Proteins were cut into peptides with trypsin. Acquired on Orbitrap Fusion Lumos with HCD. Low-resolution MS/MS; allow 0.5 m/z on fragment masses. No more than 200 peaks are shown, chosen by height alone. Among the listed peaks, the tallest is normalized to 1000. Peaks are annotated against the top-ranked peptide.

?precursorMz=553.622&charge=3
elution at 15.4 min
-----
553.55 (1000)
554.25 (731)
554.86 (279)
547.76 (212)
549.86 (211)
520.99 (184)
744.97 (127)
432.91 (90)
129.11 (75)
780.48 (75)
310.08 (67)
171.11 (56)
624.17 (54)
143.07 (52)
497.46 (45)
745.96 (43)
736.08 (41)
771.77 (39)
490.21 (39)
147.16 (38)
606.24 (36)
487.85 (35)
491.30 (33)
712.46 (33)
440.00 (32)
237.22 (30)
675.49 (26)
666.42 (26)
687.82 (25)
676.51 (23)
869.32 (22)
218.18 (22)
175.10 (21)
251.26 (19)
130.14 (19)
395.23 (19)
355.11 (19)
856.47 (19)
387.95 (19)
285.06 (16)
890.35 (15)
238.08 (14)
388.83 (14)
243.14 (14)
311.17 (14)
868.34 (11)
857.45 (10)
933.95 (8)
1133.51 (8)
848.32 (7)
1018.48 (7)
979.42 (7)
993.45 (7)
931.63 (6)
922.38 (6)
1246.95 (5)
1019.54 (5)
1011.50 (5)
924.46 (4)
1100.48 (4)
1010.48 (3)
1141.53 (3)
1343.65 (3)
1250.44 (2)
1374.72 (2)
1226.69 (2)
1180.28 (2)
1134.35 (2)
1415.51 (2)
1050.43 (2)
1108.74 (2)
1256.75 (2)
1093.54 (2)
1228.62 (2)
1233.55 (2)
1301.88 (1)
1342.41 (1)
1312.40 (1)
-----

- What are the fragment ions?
  y1 at 147.16; y2 at 310.08; y7 at 890.35; y8 at 1018.48; y9 at 1133.51; y11 at 1374.72; y11^2 at 687.82; y12^2 at 744.97; y13^2 at 780.48; y13^3 at 520.99; b2 at 171.11; b3 at 285.06; b12^2 at 675.49; y1-18 at 129.11; y12-18^2 at 736.08; b4-18 at 395.23; b12-18^2 at 666.42; precursor-18^3 at 547.76; y8 iso1 at 1019.54; y9 iso1 at 1134.35

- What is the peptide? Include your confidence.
  #1 VANQLDKDHAKEYK: confident, 99%